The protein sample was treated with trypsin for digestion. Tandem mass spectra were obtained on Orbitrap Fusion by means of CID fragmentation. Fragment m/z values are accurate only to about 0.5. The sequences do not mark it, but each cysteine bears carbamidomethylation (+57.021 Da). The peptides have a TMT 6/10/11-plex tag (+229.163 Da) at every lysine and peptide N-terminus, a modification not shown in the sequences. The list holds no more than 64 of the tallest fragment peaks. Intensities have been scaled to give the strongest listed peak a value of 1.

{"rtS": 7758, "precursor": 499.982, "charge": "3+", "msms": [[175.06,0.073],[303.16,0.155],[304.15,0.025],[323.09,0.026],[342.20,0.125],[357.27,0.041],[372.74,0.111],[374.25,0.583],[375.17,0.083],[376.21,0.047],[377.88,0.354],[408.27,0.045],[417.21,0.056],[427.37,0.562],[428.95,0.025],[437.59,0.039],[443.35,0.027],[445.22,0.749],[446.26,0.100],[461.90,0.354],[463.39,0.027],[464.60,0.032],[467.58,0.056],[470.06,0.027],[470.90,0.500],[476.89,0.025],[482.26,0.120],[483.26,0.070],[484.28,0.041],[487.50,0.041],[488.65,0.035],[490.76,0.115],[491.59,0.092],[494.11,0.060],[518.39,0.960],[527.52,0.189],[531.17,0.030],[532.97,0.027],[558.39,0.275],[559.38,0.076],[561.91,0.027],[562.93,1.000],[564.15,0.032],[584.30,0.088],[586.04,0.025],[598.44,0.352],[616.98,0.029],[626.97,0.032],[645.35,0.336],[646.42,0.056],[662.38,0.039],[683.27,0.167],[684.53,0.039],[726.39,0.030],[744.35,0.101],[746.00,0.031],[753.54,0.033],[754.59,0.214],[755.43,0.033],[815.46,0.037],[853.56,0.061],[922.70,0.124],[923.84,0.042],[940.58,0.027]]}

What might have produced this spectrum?
  LGALVAVSLAAQR (near certain, 99%)

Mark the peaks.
{"y1": 175.06, "y2": 303.16, "b5^2": 342.20, "y7^2": 372.74, "y3": 374.25, "y3+i": 375.17, "b6^2": 377.88, "y8^2": 408.27, "b7^2": 427.37, "a3": 443.35, "y4": 445.22, "y4+i": 446.26, "b8-H2O^2": 461.90, "b8^2": 470.90, "b9-H2O^2": 518.39, "b9^2": 527.52, "y5": 558.39, "y5+i": 559.38, "b10^2": 562.93, "b4": 584.30, "b11^2": 598.44, "y6": 645.35, "y6+i": 646.42, "b5": 683.27, "y7": 744.35, "b6": 754.59, "b6+i": 755.43, "y8": 815.46, "b7": 853.56, "b8-H2O": 922.70, "b8-H2O+i": 923.84, "b8": 940.58}

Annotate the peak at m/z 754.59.
The ion b6 accounts for m/z 754.59: the first 6 residues (LGALVA), charge 1+.

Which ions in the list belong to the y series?
y1, y2, y3, y4, y5, y6, y7 and y8.

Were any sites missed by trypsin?
No site was missed.